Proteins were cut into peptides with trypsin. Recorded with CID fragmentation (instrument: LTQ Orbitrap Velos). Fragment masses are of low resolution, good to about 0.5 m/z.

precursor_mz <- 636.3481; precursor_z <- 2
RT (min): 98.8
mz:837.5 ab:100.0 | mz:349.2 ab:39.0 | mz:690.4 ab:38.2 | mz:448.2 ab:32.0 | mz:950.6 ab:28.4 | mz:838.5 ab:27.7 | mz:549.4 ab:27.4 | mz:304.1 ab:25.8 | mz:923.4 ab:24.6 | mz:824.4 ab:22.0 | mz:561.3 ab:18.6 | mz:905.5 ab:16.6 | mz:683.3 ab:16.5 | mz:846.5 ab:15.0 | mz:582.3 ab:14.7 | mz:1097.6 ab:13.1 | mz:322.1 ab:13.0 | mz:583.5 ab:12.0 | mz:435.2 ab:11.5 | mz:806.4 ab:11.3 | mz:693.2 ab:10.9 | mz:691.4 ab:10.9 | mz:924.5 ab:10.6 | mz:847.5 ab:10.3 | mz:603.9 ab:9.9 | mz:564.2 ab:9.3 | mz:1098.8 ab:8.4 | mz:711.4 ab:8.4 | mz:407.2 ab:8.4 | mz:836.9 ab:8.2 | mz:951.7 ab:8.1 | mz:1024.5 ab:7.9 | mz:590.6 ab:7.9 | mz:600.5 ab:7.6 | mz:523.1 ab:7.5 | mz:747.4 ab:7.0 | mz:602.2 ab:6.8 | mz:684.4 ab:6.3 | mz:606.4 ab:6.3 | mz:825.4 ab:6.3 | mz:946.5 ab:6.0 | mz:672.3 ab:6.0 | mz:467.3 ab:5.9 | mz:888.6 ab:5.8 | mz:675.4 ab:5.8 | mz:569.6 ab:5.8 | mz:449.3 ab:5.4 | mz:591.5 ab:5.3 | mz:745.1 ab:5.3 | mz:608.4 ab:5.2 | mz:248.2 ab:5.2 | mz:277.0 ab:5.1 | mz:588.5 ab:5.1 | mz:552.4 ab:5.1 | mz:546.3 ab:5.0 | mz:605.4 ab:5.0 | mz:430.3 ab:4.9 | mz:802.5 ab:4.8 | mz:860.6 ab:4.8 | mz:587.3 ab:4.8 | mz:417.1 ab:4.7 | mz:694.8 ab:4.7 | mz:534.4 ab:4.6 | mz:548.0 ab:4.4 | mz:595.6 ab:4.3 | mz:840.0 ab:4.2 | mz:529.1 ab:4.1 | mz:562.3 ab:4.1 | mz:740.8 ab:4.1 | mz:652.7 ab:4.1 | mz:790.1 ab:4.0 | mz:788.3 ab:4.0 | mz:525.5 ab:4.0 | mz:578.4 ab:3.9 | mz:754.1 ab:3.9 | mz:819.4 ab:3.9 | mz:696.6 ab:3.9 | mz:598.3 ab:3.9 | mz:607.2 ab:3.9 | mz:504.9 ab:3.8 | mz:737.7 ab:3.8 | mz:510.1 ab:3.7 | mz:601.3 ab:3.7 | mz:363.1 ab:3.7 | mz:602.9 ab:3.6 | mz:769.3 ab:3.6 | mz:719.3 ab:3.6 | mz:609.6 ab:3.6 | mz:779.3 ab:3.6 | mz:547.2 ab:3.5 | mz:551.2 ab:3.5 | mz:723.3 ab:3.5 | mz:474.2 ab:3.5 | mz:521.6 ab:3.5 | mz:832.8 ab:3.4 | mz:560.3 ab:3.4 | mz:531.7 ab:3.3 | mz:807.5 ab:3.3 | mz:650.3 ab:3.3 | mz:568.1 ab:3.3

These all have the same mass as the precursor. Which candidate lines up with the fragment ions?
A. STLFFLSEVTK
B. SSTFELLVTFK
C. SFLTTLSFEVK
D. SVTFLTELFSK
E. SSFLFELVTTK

E - SSFLFELVTTK. Matches among the b and y ions: 3 for A, 5 for B, 3 for C, 4 for D and 16 for E.

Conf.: confident
Interpreted peaks: 248.2 y2, 349.2 y3, 448.2 y4, 561.3 y5, 690.4 y6, 837.5 y7, 950.6 y8, 1097.6 y9, 549.4 y9^2+, 322.1 b3, 435.2 b4, 582.3 b5, 711.4 b6, 824.4 b7, 923.4 b8, 1024.5 b9, 430.3 y4-H2O, 304.1 b3-H2O, 564.2 b5-H2O, 806.4 b7-H2O, 905.5 b8-H2O, 407.2 a4, 683.3 a6, 449.3 y4 M+1, 562.3 y5 M+1, 691.4 y6 M+1, 807.5 b7-H2O M+1, 825.4 b7 M+1, 838.5 y7 M+1, 924.5 b8 M+1, 951.7 y8 M+1, 1098.8 y9 M+1